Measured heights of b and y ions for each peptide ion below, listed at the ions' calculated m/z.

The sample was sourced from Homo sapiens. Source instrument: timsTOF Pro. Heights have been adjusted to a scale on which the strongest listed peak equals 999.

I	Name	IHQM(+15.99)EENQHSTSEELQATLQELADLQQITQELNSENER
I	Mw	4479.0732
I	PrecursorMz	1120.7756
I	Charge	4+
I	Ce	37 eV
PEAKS
418.204: 937 y3, 495.728: 562 y8++, 547.247: 601 y4,
610.281: 585 y10++, 634.279: 414 y5, 666.823: 570 y11++,
748.322: 406 y6, 848.847: 601 b14++, 851.424: 656 y14++,
861.406: 476 y7, 905.389: 476 b15++, 990.449: 351 y8,
1112.003: 999 b19++, 1118.507: 445 y9, 1219.555: 304 y10

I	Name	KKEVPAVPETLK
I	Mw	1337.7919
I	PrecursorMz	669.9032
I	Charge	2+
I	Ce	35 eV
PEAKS
260.197: 233 y2, 361.245: 187 y3, 386.240: 299 b3,
485.308: 999 b4, 587.340: 439 y5, 653.398: 243 b6,
686.408: 107 y6, 752.466: 443 b7, 757.445: 238 y7,
854.498: 625 y8, 953.567: 47 y9, 1082.609: 341 y10,
1192.694: 215 b11, 1210.704: 355 y11

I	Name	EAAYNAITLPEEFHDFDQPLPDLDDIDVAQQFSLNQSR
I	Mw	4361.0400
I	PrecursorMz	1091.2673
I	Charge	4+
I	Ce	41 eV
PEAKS
390.210: 757 y3, 435.187: 757 b4, 490.251: 949 y8++,
504.252: 535 y4, 589.799: 999 y10++, 617.337: 464 y5,
620.267: 838 b6, 704.369: 545 y6, 733.352: 232 b7,
834.399: 535 b8, 851.437: 575 y7, 1107.554: 747 y9,
1151.537: 726 b20++, 1257.577: 91 b22++

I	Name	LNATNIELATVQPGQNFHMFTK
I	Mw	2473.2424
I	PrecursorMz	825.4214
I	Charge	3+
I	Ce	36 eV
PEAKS
248.160: 859 y2, 299.171: 326 b3, 395.229: 466 y3,
400.219: 363 b4, 514.262: 614 b5, 526.269: 940 y4,
603.790: 999 y10++, 627.346: 377 b6, 663.328: 577 y5,
667.819: 496 y11++, 756.389: 688 b7, 767.877: 548 y13++,
803.396: 548 y14++, 859.938: 592 y15++, 869.473: 674 b8,
924.440: 584 y7, 924.459: 777 y16++, 940.510: 252 b9,
1038.023: 725 y18++, 1041.557: 348 b10, 1088.546: 888 y19++,
1109.520: 525 y9, 1124.065: 148 y20++, 1206.572: 385 y10,
1334.631: 200 y11

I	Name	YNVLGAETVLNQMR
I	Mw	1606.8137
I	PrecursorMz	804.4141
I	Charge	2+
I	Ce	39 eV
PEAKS
278.114: 999 b2, 377.182: 599 b3, 434.218: 460 y3,
490.266: 531 b4, 547.287: 438 b5, 548.261: 805 y4,
618.325: 42 b6, 661.345: 316 y5, 747.367: 249 b7,
760.413: 527 y6, 848.415: 409 b8, 861.461: 873 y7,
947.483: 379 b9, 990.504: 211 y8, 1060.567: 190 b10,
1061.541: 202 y9, 1118.562: 708 y10, 1231.646: 89 y11

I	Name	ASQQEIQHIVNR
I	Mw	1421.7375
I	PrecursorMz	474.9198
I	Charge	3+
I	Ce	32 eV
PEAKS
388.230: 999 y3, 501.314: 897 y4, 638.373: 329 y5,
766.432: 942 y6, 879.516: 931 y7, 1008.559: 681 y8

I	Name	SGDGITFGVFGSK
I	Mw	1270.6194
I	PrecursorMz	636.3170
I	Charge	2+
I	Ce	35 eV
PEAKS
291.166: 304 y3, 317.109: 937 b4, 438.235: 866 y4,
531.241: 671 b6, 594.325: 999 y6, 678.309: 406 b7,
741.393: 695 y7, 842.441: 585 y8, 955.525: 515 y9,
1012.546: 429 y10

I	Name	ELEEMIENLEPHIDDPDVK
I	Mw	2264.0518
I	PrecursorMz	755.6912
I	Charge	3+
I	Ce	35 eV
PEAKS
372.177: 771 b3, 458.261: 866 y4, 501.219: 856 b4,
518.259: 837 y9++, 632.260: 885 b5, 688.315: 733 y6,
696.344: 542 y12++, 760.865: 561 y13++, 801.399: 571 y7,
817.407: 599 y14++, 874.386: 999 b7, 882.927: 428 y15++,
947.449: 733 y16++, 1011.970: 942 y17++, 1035.510: 894 y9,
1164.553: 276 y10

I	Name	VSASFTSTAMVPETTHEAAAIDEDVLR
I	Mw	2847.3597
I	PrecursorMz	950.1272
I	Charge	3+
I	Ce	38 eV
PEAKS
345.177: 999 b4, 593.293: 957 b6, 835.405: 694 y15++,
852.410: 652 b9, 859.452: 500 y7, 883.931: 898 y16++,
933.466: 618 y17++, 983.450: 745 b10, 998.986: 796 y18++,
1034.504: 813 y19++, 1082.519: 449 b11, 1085.028: 804 y20++,
1128.544: 610 y21++, 1179.068: 923 y22++, 1179.571: 830 b12,
1201.606: 296 y11, 1252.602: 779 y23++, 1296.118: 787 y24++

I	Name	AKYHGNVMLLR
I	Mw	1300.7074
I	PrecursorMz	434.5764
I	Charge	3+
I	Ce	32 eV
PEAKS
279.145: 496 b5++, 401.287: 732 y3, 470.263: 84 y8++,
500.262: 732 b4, 532.328: 999 y4, 631.396: 496 y5,
671.326: 473 b6, 745.439: 366 y6, 770.394: 259 b7,
802.460: 442 y7, 939.519: 397 y8, 1102.583: 137 y9

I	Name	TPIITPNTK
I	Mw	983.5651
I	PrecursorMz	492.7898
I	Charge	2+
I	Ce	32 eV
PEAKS
312.192: 386 b3, 362.203: 443 y3, 459.256: 664 y4,
560.304: 468 y5, 673.388: 999 y6, 786.472: 519 y7,
838.467: 322 b8, 883.525: 322 y8

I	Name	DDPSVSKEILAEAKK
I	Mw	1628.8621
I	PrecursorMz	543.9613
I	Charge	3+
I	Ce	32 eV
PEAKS
231.061: 907 b2, 346.245: 296 y3, 475.287: 539 y4,
515.319: 736 y9++, 546.325: 565 y5, 651.885: 999 y12++,
659.409: 717 y6, 700.411: 697 y13++, 772.493: 460 y7,
858.384: 545 b8, 901.535: 414 y8, 971.468: 493 b9,
1029.630: 99 y9, 1116.662: 355 y10